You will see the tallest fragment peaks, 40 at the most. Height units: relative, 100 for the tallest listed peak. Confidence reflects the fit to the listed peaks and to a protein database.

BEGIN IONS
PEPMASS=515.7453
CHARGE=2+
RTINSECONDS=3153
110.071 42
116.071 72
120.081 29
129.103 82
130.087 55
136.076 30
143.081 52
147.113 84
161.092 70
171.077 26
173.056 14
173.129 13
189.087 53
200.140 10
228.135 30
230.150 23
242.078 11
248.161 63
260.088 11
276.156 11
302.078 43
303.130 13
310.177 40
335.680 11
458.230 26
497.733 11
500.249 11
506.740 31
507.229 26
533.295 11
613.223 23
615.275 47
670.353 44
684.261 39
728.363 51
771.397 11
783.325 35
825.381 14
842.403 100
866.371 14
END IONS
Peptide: DGSTHDAVTK
Est. probability: 99%
Elemental formula: C41H67N13O18; Calculated mass: 1029.4727 Da; Precursor error: +3.2 ppm; Matched intensity: 58%; Backbone bonds with an ion: 9 of 9; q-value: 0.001; Observed mass: 1029.476 Da
Assignments: 110.071 imm H; 129.103 y1-H2O; 130.087 y1-NH3; 147.113 y1; 161.092 internal ST-CO; 171.077 internal ST-H2O; 173.056 b2; 189.087 internal ST; 230.150 y2-H2O; 242.078 b3-H2O; 248.161 y2; 260.088 b3; 335.680 y6(2+); 458.230 y9(2+); 506.740 prec-H2O(2+); 507.229 prec-NH3(2+); 533.295 y5; 613.223 b6; 670.353 y6; 684.261 b7; 771.397 y7; 783.325 b8; 866.371 b9-H2O

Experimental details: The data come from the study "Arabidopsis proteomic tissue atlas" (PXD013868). Sampled organism(s): Arabidopsis thaliana. Experimental condition: strain: Columbia-0; genotype: wild type. Enzyme: trypsin. How were the spectra acquired? On Q Exactive HF, using HCD.